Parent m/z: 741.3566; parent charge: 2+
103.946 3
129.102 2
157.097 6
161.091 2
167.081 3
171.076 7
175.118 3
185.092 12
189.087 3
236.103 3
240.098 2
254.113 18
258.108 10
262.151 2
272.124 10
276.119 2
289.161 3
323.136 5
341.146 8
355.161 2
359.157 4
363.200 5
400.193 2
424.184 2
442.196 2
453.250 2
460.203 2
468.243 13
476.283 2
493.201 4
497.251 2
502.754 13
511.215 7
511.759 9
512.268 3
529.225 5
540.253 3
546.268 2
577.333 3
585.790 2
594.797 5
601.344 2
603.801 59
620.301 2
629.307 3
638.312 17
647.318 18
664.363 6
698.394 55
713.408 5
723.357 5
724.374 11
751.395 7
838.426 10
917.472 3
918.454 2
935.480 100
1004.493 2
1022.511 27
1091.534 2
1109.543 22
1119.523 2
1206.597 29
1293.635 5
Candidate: TSSPSSPSSSTLTSR 99%
Mods: none
Formula: C58H100N18O27
Calculated mass: 1480.7005 Da
Mass error: -1.3 ppm
Intensity explained: 77%
Backbone bonds with an ion: 13 of 14
Measured neutral mass: 1480.699 Da
Matched peaks:
* 157.097 = int SP-28
* 161.091 = a2
* 167.081 = int SP-18
* 171.076 = b2-18
* 175.118 = y1
* 185.092 = int SP
* 189.087 = b2
* 254.113 = int SSP-18
* 258.108 = b3-18
* 262.151 = y2
* 272.124 = int SSP
* 276.119 = b3
* 355.161 = b4-18
* 359.157 = int SSPS
* 363.200 = y3
* 442.196 = b5-18
* 460.203 = b5
* 468.243 = y9^2
* 476.283 = y4
* 502.754 = y10-18^2
* 511.759 = y10^2
* 529.225 = b6-18
* 546.268 = y11-18^2
* 577.333 = y5
* 594.797 = y12-18^2
* 603.801 = y12^2
* 638.312 = y13-18^2
* 647.318 = y13^2
* 664.363 = y6
* 751.395 = y7
* 838.426 = y8
* 917.472 = y9-18
* 918.454 = y9-17
* 935.480 = y9
* 1004.493 = y10-18
* 1022.511 = y10
* 1091.534 = y11-18
* 1109.543 = y11
* 1119.523 = b12
* 1206.597 = y12
* 1293.635 = y13

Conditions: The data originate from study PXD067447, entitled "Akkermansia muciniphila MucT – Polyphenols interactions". Sample organism: Akkermansia muciniphila ATCC BAA-835. Sample conditions: strain: MucT (ATCC BAA-835); material: cells; medium: basal medium; treatment: vehicle control; time: 21 h. Cleaved with trypsin. How were the spectra acquired? On Orbitrap Exploris 480, using HCD.